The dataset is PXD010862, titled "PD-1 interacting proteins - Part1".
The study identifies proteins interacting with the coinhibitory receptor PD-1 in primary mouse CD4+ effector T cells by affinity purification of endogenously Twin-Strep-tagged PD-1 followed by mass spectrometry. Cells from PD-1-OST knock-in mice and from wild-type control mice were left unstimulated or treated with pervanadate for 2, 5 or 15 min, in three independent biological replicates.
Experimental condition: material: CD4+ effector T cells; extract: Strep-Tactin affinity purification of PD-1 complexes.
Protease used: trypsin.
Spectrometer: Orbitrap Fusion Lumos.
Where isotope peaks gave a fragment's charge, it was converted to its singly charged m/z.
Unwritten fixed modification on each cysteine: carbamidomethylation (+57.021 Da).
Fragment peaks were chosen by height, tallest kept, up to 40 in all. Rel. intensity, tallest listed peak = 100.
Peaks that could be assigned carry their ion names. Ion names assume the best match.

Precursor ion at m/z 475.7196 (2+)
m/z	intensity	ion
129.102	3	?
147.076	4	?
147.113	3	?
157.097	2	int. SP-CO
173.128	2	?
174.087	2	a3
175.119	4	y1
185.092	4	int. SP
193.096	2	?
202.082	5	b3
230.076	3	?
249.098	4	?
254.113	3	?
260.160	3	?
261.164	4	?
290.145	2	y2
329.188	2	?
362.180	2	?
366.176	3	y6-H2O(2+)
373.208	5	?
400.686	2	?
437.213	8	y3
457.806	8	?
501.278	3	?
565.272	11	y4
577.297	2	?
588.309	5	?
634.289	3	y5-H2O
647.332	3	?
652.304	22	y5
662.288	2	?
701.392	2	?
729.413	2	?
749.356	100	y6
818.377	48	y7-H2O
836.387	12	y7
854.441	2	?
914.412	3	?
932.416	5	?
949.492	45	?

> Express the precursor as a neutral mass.
(m/z − 1.00728) × 2 = 949.425 Da.

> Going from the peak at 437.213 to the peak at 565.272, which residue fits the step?
Taking the difference yields 128.059, in agreement with glutamine (Q), residue mass 128.059.

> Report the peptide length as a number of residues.
Its length is 9 residues.

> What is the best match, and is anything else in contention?
GGSPSQFDR
Confidence in the match: confident, 99%

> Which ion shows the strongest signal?
For m/z 749.356, the assignment is y6: the last 6 residues (PSQFDR), charge 1+.

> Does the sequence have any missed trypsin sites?
None.

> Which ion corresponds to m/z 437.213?
At m/z 437.213: y3, corresponding to the last 3 residues (FDR), charge 1+.

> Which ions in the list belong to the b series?
b3.